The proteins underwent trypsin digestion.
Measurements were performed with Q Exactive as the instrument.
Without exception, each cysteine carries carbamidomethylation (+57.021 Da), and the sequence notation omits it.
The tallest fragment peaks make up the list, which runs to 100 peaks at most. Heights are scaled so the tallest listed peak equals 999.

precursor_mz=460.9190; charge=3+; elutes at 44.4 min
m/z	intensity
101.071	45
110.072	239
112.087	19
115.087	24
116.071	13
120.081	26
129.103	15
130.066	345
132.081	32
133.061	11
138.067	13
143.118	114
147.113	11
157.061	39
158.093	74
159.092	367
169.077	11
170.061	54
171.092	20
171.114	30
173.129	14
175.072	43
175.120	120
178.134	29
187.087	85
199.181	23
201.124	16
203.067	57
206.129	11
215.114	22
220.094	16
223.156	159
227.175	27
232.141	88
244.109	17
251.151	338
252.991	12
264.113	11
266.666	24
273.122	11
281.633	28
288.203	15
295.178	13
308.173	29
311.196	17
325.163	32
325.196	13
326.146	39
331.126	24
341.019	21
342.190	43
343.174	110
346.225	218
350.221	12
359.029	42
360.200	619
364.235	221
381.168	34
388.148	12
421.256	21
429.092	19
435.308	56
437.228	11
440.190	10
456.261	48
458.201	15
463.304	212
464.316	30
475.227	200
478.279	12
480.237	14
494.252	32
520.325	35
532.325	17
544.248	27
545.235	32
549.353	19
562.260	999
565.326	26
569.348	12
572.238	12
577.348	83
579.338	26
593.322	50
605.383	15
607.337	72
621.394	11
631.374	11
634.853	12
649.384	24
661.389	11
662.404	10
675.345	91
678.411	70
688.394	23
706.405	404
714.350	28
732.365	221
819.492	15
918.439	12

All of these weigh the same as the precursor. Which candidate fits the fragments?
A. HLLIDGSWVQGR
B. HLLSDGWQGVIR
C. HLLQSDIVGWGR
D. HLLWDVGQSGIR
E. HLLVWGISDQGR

E
Matched b and y ion counts: 6 for A, 4 for B, 4 for C, 4 for D and 16 for E.

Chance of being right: 0.99
Identified fragments: 562.260: y5; 360.200: y3; 706.405: b6; 159.092: immonium W; 251.151: b2; 110.072: immonium H; 732.365: y7; 364.235: b3; 346.225: b3-H2O; 463.304: b4; 475.227: y4; 223.156: a2; 175.120: y1; 143.118: int GI-CO; 343.174: y3-NH3; 675.345: y6; 232.141: y2; 158.093: y1-NH3; 678.411: a6; 203.067: int SD; 435.308: a4; 456.261: int LVWG; 101.071: immonium Q; 342.190: y3-H2O; 175.072: int SD-CO; 545.235: y5-NH3; 171.114: int GI; 714.350: y7-H2O; 281.633: y5^2; 227.175: int LL; 544.248: y5-H2O; 331.126: int SDQ; 649.384: b5; 199.181: int LL-CO; 688.394: b6-H2O; 215.114: y2-NH3; 112.087: immonium R-NH3; 244.109: int WG; 201.124: int IS; 458.201: y4-NH3; 819.492: b7; 173.129: int IS-CO; 325.196: b5^2; 388.148: int SDQG; 918.439: y8; 273.122: y5-NH3^2; 631.374: b5-H2O